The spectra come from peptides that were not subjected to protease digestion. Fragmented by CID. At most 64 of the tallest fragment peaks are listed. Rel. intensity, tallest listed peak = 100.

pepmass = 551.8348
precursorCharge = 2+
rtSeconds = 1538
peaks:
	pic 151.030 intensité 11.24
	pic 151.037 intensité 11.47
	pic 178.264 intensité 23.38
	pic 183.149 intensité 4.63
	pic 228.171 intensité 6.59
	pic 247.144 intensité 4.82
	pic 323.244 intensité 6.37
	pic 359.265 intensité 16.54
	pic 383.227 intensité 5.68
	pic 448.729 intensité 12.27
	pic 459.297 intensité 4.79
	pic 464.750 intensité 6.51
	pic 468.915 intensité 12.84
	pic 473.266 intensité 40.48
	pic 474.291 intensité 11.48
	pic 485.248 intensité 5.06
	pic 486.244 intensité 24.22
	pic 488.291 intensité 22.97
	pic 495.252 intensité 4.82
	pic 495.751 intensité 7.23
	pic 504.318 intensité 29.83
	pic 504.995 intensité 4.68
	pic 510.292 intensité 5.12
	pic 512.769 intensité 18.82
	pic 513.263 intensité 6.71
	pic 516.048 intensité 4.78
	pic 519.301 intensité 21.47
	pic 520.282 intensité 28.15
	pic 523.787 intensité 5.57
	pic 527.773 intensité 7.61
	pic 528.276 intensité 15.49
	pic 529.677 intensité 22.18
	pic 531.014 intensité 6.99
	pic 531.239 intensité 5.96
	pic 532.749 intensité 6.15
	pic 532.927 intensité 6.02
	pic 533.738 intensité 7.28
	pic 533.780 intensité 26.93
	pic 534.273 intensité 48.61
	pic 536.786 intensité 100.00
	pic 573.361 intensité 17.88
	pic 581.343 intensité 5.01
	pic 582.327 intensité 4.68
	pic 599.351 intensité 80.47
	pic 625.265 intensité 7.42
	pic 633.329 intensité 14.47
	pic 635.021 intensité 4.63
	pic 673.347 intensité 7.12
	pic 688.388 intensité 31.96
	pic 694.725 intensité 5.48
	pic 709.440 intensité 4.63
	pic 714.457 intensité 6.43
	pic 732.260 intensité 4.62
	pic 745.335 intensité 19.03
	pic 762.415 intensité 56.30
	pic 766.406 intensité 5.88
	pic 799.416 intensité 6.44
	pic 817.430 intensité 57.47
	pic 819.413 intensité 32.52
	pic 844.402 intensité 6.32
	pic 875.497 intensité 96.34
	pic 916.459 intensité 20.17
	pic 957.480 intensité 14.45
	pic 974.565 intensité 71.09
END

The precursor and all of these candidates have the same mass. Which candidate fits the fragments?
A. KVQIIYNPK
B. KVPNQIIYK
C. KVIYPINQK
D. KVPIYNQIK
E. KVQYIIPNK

(C)
b and y ions matched to peaks: 3 for A, 3 for B, 7 for C, 3 for D and 4 for E.

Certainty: firm
Annotation: b2 = 228.171, b3-H2O = 323.244, b4 = 504.318, y5-NH3 = 582.327, y5 = 599.351, b6 = 714.457, y6 = 762.415, y7 = 875.497, y8 = 974.565